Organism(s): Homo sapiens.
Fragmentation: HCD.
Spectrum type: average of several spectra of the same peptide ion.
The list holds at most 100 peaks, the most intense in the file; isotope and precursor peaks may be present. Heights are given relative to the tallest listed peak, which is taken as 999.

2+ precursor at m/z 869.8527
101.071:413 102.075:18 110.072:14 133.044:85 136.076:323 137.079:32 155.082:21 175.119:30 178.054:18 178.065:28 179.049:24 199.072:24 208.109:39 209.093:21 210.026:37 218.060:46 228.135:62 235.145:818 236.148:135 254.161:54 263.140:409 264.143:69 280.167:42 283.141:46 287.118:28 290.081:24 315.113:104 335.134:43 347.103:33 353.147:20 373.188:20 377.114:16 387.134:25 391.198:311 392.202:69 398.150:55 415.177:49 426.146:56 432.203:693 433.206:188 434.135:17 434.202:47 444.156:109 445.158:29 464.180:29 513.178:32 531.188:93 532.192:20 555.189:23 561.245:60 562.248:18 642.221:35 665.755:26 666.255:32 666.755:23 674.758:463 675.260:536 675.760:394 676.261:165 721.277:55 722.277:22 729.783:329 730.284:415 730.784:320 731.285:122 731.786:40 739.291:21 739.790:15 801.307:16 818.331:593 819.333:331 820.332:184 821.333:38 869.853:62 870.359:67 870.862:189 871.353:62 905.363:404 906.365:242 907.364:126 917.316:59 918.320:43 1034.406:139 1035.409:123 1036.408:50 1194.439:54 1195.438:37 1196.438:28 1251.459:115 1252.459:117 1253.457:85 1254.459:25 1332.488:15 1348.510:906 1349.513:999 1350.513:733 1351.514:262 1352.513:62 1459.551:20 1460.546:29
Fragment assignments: Imm-Q 101.07 | Imm-Q 13C 102.08 | Imm-C(cam) 133.04 | Imm-Y 136.08 | Imm-Y 13C 137.08 | PG internal 155.08 | y1 179.05 | GC(+57.02) internal 218.06 | VQ internal 228.14 | a2 235.15 | a2 13C 236.15 | PR internal 254.16 | b2 263.14 | b2 13C 264.14 | QPG internal 283.14 | C(+57.02)E internal 290.08 | PGC(+57.02) internal 315.11 | GC(+57.02)E internal 347.10 | b3-H2O 373.19 | C(+57.02)ES internal 377.11 | PC(+57.02)E internal 387.13 | b3 391.20 | b3 13C 392.20 | y3-NH3 415.18 | y3 432.20 | y3 13C 433.21 | GC(+57.02)ES internal 434.14 | y3 13C2 434.20 | PGC(+57.02)E internal 444.16 | PGC(+57.02)E internal 13C 445.16 | PGC(+57.02)ES internal 531.19 | PGC(+57.02)ES internal 13C 532.19 | y4 561.25 | y4 13C 562.25 | y11-H2O++ 665.76 | y11-H2O++ 13C 666.26 | y11-H2O++ 13C2 666.76 | y11++ 674.76 | y11++ 13C 675.26 | y11++ 13C2 675.76 | y11++ 13C3 676.26 | y5 721.28 | y5 13C 722.28 | y12-H2O++ 729.78 | y12-H2O++ 13C 730.28 | y12-H2O++ 13C2 730.78 | y12-H2O++ 13C3 731.29 | y6-NH3 801.31 | y6 818.33 | y6 13C 819.33 | y6 13C2 820.33 | y6 13C3 821.33 | precursor++ 869.85 | precursor++ 13C 870.36 | y7 905.36 | y7 13C 906.37 | y7 13C2 907.36 | y8 1034.41 | y8 13C 1035.41 | y8 13C2 1036.41 | y9 1194.44 | y9 13C 1195.44 | y9 13C2 1196.44 | y10 1251.46 | y10 13C 1252.46 | y10 13C2 1253.46 | y10 13C3 1254.46 | y11 1348.51 | y11 13C 1349.51 | y11 13C2 1350.51 | y11 13C3 1351.51 | y12-NH3 1459.55 | y12-NH3 13C 1460.55
What it could be: {"YVQPGC(+57.02)ESPC(+57.02)EPRC(+57.02)": "confident"}
PTMs: carbamidomethylation on C6, carbamidomethylation on C10 and carbamidomethylation on C14; Molecular formula: C70H107N21O25S3; Calculated monoisotopic mass: 1737.6909 Da; Explained intensity: 92%; Backbone bonds with an ion: 11 of 13; From protein: Keratin-associated protein 3-1 (KRTAP3-1, Q9BYR8); Position in protein: 85-98; Organism: Homo sapiens; Order not fixed by the main ion series: Y1-V2, P12-R13